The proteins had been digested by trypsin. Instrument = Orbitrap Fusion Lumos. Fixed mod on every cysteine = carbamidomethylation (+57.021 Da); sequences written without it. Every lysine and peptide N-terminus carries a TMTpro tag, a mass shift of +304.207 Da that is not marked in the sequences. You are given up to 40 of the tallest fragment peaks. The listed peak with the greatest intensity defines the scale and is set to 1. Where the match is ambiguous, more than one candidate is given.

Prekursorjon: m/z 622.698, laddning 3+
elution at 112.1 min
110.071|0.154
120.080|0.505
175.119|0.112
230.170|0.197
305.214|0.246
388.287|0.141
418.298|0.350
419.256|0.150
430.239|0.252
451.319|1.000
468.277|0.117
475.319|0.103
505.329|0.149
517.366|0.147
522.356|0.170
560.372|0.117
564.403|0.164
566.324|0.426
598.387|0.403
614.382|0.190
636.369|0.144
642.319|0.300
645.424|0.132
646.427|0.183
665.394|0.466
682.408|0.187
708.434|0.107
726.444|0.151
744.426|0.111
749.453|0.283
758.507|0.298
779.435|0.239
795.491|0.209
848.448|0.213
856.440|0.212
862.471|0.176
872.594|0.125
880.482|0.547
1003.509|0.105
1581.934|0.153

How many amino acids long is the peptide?
Residues: 10.

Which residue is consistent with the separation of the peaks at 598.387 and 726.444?
A residue mass of 128.059, that of glutamine (Q), matches the observed gap of 128.057.

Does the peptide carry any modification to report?
No reportable modification.

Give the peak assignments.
{"451.319": "y1", "598.387": "y2", "726.444": "y3", "419.256": "b1", "566.324": "b2", "665.394": "b3", "779.435": "b4", "880.482": "b5", "708.434": "y3-18", "862.471": "b5-18", "120.080": "F immonium", "305.214": "intact tag"}

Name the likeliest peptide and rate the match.
NFVNTFIQFK
How sure: confident

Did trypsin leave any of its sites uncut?
None present.

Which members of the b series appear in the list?
b1, b2, b3, b4 and b5.

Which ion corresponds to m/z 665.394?
At m/z 665.394: b3, corresponding to the first 3 residues (NFV), charge 1+.

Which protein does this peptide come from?
Chromodomain Y-like protein (Cdyl, Q9WTK2), residues 424 to 433.